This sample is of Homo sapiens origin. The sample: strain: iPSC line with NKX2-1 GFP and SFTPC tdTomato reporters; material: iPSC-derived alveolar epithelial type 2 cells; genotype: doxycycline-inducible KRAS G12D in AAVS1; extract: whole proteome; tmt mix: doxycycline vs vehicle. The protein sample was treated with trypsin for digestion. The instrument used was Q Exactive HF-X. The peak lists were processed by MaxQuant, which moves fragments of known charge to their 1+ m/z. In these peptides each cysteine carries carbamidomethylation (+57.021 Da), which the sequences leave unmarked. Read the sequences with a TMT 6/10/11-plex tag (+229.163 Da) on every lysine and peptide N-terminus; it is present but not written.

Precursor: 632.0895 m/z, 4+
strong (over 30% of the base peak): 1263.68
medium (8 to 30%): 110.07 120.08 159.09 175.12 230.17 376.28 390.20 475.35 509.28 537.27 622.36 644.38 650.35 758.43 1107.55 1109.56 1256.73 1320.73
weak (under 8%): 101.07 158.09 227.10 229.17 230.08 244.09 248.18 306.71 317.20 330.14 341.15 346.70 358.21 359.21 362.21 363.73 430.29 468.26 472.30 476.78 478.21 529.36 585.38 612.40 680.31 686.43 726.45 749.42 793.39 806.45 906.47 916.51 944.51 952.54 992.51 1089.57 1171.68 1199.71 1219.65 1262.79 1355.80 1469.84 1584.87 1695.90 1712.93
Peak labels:
- 175.12: y1 +R
- 1320.73: y9
- 390.20: b1 +C
- 537.27: b2 +F
- 650.35: b3 +I
- 749.42: b4 +V
- 806.45: b5 +G
- 992.51: b7 +AD
- 158.09: y1-17
- 1199.71: y8-64
- 1256.73: y9-64
- 1355.80: y10-64
- 1469.84: y11-64
- 1584.87: y12-64
- 1712.93: y14-64
- 362.21: a1
- 509.28: a2
- 622.36: a3
- 244.09: internal GAD
- 101.07: immonium Q
- 120.08: immonium F
- 230.17: tag ion
Proposed peptides:
  CFIVGADNVGSKQM(ox)QQIR 0.90
Chemical formula: C102[13C]8H183N29[15N]2O32S2
Theoretical neutral mass: 2524.3296 Da
Precursor error: -0.3 ppm
Bonds covered: 8 of 17
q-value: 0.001
Order taken from the database: A6-D7, N8-V9, G10-I17